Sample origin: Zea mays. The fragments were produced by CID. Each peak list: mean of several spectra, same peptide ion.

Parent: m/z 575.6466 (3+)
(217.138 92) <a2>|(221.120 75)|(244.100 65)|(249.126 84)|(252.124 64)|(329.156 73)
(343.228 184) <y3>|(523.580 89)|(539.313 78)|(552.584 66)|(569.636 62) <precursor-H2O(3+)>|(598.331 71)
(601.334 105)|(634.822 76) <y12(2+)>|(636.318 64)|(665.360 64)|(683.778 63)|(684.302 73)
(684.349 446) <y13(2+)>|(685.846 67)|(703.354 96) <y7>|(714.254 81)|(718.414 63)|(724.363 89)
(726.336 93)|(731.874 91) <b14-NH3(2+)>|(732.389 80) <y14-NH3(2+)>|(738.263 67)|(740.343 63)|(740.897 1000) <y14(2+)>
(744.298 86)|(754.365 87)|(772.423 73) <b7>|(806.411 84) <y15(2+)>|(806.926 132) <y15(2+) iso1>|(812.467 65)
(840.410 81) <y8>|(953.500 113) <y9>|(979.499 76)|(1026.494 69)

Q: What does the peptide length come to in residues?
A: 16 residues in total.

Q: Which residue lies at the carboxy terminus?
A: Lysine (K).

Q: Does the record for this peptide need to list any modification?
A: Yes, modified as follows: deamidation on N10.

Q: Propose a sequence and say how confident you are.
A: LMLVSDILHN(deam)SSAPVK, confident

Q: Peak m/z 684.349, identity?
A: The ion y13(2+) accounts for m/z 684.349: the last 13 residues (VSDILHNSSAPVK), charge 2+.